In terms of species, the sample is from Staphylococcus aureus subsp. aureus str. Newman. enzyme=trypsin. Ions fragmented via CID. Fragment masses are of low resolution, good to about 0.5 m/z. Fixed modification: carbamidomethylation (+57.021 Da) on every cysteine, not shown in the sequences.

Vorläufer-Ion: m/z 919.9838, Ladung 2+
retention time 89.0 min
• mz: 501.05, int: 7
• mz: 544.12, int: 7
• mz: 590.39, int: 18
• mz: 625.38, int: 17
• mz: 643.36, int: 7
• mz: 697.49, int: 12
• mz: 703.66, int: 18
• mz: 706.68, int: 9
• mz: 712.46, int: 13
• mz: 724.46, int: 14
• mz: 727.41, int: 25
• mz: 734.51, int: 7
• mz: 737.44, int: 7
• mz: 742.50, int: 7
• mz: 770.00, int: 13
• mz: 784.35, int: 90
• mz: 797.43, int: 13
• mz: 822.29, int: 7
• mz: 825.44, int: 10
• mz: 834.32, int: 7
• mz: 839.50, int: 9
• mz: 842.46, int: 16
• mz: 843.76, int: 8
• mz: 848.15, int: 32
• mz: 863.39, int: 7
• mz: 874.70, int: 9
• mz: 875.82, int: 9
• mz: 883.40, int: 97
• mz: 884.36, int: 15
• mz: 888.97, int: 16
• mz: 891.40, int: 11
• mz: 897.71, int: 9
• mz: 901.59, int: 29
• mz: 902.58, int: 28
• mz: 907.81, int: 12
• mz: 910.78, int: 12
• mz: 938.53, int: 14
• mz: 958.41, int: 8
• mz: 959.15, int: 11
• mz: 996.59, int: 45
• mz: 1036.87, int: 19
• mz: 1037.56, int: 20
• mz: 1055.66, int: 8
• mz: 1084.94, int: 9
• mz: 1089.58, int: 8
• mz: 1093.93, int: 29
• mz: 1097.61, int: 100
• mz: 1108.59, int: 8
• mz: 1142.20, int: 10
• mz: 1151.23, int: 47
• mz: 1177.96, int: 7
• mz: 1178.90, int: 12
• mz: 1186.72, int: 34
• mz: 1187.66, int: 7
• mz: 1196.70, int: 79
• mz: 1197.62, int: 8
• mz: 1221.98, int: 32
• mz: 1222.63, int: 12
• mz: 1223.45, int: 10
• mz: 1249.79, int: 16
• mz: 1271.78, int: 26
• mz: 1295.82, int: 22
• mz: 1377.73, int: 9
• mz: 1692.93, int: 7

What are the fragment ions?
590.39  y6
727.41  y7
784.35  y8
883.40  y9
996.59  y10
1097.61  y11
1196.70  y12
1295.82  y13
712.46  y14++
770.00  y15++
848.15  y17++
643.36  b7
742.50  b8
1055.66  b11
1249.79  b13
1377.73  b15
797.43  b17++
1692.93  b18
625.38  b7-H2O
724.46  b8-H2O
825.44  b9-H2O
938.53  b10-H2O
1037.56  b11-H2O
884.36  y9 13C
1197.62  y12 13C

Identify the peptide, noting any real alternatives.
GSGVDQVVTIVGHGAESVK, probability 99%

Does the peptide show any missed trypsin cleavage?
No, none.

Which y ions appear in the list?
y6, y7, y8, y9, y10, y11, y12, y13, y14, y15 and y17.

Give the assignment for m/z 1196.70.
The ion observed at m/z 1196.70 is y12. It represents the last 12 residues (VTIVGHGAESVK), charge 1+.

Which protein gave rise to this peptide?
Bifunctional protein GlmU (glmU, Q99WA4), residues 42 to 60.